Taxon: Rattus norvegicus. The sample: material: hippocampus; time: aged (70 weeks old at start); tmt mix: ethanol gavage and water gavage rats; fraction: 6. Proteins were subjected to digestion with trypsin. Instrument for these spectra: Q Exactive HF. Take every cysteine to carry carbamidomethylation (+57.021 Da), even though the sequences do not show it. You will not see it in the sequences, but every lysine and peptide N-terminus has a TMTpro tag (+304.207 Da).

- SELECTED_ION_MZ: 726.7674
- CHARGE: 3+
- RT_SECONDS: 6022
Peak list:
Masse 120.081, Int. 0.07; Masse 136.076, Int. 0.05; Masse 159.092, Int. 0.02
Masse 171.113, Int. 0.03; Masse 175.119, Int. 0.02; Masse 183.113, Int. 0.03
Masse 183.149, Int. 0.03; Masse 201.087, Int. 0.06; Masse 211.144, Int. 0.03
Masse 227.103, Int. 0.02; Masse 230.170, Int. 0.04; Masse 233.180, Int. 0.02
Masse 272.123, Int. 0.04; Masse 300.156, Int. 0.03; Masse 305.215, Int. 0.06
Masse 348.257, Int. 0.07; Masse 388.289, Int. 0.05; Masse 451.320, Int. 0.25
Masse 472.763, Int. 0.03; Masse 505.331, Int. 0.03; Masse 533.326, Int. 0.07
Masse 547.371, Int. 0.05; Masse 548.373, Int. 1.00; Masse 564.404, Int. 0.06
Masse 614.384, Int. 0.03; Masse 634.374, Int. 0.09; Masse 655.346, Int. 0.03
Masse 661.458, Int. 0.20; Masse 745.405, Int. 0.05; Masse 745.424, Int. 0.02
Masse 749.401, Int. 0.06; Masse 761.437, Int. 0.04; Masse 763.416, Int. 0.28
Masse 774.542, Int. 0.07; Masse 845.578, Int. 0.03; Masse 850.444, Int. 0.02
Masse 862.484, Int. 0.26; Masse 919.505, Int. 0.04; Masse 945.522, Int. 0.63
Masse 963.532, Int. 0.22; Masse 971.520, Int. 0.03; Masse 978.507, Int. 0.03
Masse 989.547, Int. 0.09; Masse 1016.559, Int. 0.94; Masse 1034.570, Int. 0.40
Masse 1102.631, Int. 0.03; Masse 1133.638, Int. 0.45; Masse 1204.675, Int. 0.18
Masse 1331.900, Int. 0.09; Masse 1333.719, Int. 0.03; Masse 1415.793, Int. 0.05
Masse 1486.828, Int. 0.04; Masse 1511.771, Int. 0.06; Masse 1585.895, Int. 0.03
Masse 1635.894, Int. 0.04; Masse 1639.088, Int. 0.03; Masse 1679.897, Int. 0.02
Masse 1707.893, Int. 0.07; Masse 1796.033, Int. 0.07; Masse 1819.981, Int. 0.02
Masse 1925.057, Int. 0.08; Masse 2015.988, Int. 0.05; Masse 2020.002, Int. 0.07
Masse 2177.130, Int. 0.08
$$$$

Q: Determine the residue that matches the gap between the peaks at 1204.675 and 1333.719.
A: The residue matching the gap of 129.044 is glutamate (E), residue mass 129.043.

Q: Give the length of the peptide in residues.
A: 15 residues long.

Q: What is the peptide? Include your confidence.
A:
1. DITEVTAVAEAILPK - 0.99

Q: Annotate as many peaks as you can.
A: 171.113 internal AV | 183.149 internal LP-CO | 201.087 internal AE | 211.144 internal LP | 272.123 internal AEA | 300.156 internal VAE | 305.215 whole tag | 451.320 y1 | 505.331 a2 | 533.326 b2 | 548.373 y2 | 634.374 b3 | 661.458 y3 | 745.405 b4-H2O | 763.416 b4 | 774.542 y4 | 845.578 y5 | 862.484 b5 | 945.522 b6-H2O | 963.532 b6 | 1016.559 b7-H2O | 1034.570 b7 | 1133.638 b8 | 1204.675 b9 | 1333.719 b10

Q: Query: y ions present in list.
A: y1, y2, y3, y4 and y5.

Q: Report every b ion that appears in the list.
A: b2, b3, b4, b5, b6, b7, b8, b9 and b10.

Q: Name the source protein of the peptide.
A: E1A-binding protein p400 (Ep400, A0A0G2JU09), residues 1055 to 1069.